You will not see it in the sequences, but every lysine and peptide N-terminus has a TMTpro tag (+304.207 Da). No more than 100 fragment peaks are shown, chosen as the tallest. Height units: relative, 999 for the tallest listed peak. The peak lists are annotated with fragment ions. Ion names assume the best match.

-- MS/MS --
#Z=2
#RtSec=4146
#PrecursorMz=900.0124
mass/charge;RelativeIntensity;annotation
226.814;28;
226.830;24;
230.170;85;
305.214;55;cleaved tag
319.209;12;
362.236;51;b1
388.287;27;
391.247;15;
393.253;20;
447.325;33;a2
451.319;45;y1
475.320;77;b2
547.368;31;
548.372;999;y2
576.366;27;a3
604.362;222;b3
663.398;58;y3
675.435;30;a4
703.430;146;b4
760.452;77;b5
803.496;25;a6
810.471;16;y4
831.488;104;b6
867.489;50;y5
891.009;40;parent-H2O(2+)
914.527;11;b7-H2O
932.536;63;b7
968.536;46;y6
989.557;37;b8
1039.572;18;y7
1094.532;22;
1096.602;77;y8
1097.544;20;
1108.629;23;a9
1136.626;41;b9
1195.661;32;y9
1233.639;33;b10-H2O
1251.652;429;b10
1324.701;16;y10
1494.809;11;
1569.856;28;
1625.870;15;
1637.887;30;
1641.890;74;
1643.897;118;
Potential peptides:
1) GLEVGATGFDPK 99%
PTMs: only the fixed ones
Elemental formula: C69[13C]14H133N15[15N]4O24
Calculated mass: 1798.0122 Da
Explained intensity: 84%
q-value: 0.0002
Stretches of unproven order: none

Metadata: Digestion: trypsin. Mass spectrometer: Orbitrap Fusion Lumos.